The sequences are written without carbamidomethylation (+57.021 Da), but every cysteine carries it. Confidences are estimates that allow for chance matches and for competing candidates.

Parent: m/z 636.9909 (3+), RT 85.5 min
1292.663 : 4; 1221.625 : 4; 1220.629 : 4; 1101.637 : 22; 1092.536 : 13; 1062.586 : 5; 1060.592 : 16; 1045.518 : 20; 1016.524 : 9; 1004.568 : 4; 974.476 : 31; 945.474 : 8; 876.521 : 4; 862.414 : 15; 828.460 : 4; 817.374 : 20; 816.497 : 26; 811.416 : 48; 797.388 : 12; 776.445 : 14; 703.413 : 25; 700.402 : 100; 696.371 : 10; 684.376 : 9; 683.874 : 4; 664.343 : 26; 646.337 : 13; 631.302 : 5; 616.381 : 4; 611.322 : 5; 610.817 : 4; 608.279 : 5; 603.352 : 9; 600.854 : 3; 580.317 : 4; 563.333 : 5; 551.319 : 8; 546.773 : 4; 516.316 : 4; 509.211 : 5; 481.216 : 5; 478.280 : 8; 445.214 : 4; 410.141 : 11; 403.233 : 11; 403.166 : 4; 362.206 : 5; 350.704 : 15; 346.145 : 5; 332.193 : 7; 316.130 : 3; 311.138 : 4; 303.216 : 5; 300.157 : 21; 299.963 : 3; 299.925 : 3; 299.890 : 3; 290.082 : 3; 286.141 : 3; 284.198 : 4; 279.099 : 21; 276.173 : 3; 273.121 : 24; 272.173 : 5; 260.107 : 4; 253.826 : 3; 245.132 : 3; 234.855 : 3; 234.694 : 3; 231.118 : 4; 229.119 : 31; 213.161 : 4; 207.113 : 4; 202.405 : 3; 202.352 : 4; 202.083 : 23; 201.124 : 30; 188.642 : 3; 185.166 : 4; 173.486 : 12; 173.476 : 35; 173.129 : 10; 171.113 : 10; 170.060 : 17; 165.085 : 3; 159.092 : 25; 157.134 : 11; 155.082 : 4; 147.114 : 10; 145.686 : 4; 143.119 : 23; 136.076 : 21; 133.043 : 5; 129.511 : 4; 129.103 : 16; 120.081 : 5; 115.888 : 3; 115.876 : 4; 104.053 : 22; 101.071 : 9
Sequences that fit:
1. YDMVVLATGMQPSLAGQK | 99%
Modifications: none
Molecular formula: C83H137N21O26S2
Calculated mass: 1907.9485 Da
Bonds covered: 12 of 17
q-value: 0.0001
Protein match: Heterodisulfide reductase, putative (DVU_0848, Q72DT1)
Species: Nitratidesulfovibrio vulgaris
Observed mass: 1907.951 Da
Residues the ladder does not order: Y1-D2, L6-T8, G9-M10, G16-Q17
Explained peaks: y7 at 700.40; imm M at 104.05; imm Y at 136.08; b2 at 279.10; y1-H2O at 129.10; y7 2+ at 350.70; b3 at 410.14; y4 at 403.23; y1 at 147.11; y10 at 1016.52; y6 at 603.35; imm Q at 101.07; y3 at 332.19; b4 at 509.21; b5 at 608.28; internal DMV at 346.15; a4 at 481.22; y8 at 828.46; internal VLA at 284.20; y5 at 516.32; internal DMVV at 445.21

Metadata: The sample material stems from Nitratidesulfovibrio vulgaris str. Hildenborough. Sample conditions: strain: Hildenborough DSM 644; material: whole cell pellet; treatment: no sulfamethoxazole; dose: 0 µM; medium: hydrogen, acetate, sulfate; time: day 31, late stationary phase; extract: tryptic digest of crude extract. The proteins underwent trypsin digestion. MS/MS on Orbitrap Fusion, fragmentation by HCD.